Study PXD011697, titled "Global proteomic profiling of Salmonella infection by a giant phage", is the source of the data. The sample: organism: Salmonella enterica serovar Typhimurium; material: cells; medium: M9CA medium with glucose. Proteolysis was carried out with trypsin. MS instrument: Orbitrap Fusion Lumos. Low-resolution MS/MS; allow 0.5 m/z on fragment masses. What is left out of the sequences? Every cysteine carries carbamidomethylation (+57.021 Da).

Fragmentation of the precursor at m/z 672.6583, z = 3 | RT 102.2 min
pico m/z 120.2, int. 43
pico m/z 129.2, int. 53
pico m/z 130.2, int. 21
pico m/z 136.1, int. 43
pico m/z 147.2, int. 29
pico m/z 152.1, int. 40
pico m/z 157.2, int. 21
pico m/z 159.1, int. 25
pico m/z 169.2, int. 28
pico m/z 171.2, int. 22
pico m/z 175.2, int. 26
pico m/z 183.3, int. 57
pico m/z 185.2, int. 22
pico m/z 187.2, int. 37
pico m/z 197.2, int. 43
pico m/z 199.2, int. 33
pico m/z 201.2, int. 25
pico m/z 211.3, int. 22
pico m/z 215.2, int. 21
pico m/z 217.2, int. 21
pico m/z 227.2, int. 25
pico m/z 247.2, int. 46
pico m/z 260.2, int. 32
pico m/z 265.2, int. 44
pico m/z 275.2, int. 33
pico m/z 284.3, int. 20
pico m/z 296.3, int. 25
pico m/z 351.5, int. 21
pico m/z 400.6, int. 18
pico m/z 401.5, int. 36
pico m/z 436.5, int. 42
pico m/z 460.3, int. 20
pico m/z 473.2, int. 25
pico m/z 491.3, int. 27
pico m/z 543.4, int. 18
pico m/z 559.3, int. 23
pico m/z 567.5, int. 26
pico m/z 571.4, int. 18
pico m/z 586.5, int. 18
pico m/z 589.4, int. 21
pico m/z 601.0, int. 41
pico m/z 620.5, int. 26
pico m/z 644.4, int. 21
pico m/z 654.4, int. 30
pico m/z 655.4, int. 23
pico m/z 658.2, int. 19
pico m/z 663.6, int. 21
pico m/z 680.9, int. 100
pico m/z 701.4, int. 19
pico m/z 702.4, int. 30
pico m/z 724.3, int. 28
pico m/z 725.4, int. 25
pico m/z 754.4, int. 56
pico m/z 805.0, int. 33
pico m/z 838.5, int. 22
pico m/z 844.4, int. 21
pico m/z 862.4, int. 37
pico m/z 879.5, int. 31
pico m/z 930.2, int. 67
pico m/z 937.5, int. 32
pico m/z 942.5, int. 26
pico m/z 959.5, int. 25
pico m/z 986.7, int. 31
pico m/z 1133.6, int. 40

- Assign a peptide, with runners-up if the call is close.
  EYDTFCGAIEKIEAELK - confident

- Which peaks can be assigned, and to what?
  120.2 F immonium, 129.2 y_1-H2O, 136.1 Y immonium, 147.2 y_1, 260.2 y_2, 265.2 a_2, 460.3 y_4, 491.3 b_4-H2O, 571.4 y_5-H2O, 589.4 y_5, 601.0 y_11^2, 658.2 b_11^2, 680.9 y_12^2, 702.4 y_6, 754.4 y_13^2, 805.0 y_14^2, 862.4 y_15^2, 942.5 y_8-NH3, 959.5 y_8

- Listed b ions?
  b11.

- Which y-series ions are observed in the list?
  y1, y2, y4, y5, y6, y8, y11, y12, y13, y14 and y15.